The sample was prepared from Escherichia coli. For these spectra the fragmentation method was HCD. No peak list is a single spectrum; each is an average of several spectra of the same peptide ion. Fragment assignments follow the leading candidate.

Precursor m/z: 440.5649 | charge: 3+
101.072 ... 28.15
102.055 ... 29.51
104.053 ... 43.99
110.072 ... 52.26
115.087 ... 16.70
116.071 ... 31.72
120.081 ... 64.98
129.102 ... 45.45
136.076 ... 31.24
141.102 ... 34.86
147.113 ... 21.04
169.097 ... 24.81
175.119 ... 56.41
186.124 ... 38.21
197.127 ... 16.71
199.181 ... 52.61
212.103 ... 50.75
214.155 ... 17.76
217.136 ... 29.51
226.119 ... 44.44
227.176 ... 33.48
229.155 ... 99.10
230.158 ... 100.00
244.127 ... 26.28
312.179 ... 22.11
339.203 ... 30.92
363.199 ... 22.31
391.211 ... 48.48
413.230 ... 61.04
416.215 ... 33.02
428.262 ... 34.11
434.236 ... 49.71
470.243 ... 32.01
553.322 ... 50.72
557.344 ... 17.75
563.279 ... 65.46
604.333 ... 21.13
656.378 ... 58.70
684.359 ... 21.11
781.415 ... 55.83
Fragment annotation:
m/z 175.12: y1
m/z 363.20: y3
m/z 434.24: y4
m/z 563.28: y5
m/z 416.22: y4-H2O
m/z 169.10: b2-H2O
m/z 102.06: imm(E)
Putative peptide: VSVSEAAIEASTR, probability 90%
PTMs: none
Formula: C54H94N16O22
Theoretical neutral mass: 1318.6729 Da
Backbone bonds with an ion: 4 of 12